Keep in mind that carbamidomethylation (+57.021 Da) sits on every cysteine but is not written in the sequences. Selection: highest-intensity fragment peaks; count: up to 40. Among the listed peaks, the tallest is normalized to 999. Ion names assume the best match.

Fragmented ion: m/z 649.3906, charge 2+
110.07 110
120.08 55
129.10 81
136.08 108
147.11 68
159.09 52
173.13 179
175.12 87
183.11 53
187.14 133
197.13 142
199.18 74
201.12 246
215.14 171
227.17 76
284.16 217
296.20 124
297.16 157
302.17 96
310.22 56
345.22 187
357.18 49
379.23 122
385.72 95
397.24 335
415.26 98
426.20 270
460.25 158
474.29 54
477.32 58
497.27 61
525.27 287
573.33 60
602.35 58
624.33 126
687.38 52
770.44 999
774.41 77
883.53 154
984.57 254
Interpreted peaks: 147.11: y1 +K; 474.29: y4 +EVV; 602.35: y5 +Q; 770.44: y7 +PA; 385.72: y7^2; 883.53: y8 +L; 984.57: y9 +T; 201.12: b2 +LS; 415.26: b4 +IT; 129.10: y1-H2O; 183.11: b2-H2O; 296.20: b3-H2O; 397.24: b4-H2O; 173.13: a2; 187.14: IT-CO internal; 197.13: IT-H2O internal; 215.14: IT internal; 284.16: SIT-H2O internal; 297.16: PAQ internal; 302.17: SIT internal; 357.18: QEV internal; 426.20: PAQE internal; 525.27: PAQEV internal; 624.33: PAQEVV internal
Top candidate: LSITLPAQEVVK (high)
Modified residues: none; Chemical formula: C59H104N14O18; Precursor mass error: +1.0 ppm; Explained intensity: 76%; Bonds covered: 7 of 11; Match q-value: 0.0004; From protein: Sushi domain-containing protein (DPMN_031693, A0A9D4RI95); Location: 409-420; Taxon: Dreissena polymorpha; Precursor neutral mass: 1296.767 Da; Residues the ladder does not order: L1-S2, P6-A7, E9-V11

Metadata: Sample origin: Dreissena polymorpha. The peptides come from proteins digested with trypsin. What were the spectra measured on? Q Exactive HF.